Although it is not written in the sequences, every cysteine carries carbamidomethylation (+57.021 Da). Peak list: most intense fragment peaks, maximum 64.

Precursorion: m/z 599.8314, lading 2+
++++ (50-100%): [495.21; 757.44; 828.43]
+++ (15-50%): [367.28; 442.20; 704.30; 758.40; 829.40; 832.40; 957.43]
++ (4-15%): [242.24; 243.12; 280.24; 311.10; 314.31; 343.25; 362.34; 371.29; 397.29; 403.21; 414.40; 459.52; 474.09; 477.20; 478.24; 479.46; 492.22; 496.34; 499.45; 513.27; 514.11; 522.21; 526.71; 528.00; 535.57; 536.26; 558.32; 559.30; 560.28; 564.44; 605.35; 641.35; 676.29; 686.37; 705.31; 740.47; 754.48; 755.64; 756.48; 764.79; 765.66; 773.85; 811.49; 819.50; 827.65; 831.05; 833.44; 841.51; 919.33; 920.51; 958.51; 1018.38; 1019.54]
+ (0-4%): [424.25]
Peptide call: GALEAYVQSVR(+6)
Conf.: secure
Close rivals: none found
Mass error: +2.8 ppm; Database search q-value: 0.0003; From protein: Conserved oligomeric Golgi complex subunit 5 (COG5, Q9UP83); Species: Homo sapiens; Observed mass: 1197.648 Da; Stretches of unproven order: G1-A2, V10-R11
Fragment assignments: b3 at 242.24 | y2 at 280.24 | a4 at 343.25 | y3 at 367.28 | b4 at 371.29 | b5-H2O at 424.25 | b5 at 442.20 | y4-H2O at 477.20 | y4-NH3 at 478.24 | y4 at 495.21 | y4 M+1 at 496.34 | y9²⁺ at 536.26 | b6 at 605.35 | a7 at 676.29 | b7-H2O at 686.37 | b7 at 704.30 | b7 M+1 at 705.31 | y6-NH3 at 740.47 | y6 at 757.44 | y6 M+1 at 758.40 | y7-NH3 at 811.49 | y7 at 828.43 | y7 M+1 at 829.40 | b8 at 832.40 | b8 M+1 at 833.44 | b9 at 919.33 | y8 at 957.43 | y8 M+1 at 958.51

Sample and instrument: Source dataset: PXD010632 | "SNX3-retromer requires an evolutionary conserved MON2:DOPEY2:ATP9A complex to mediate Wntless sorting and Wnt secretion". Sample organism: Homo sapiens. Experimental condition: strain: RPE-1; material: cell lysate; extract: GFP nanotrap immunoprecipitation; silac channels: GFP (light), GFP-SNX3 (medium), GFP-SNX12 (heavy). Protease used: trypsin. Instrument used: LTQ Orbitrap Velos. Fragmentation used: CID. The fragment scans are low resolution (about ±0.5 m/z).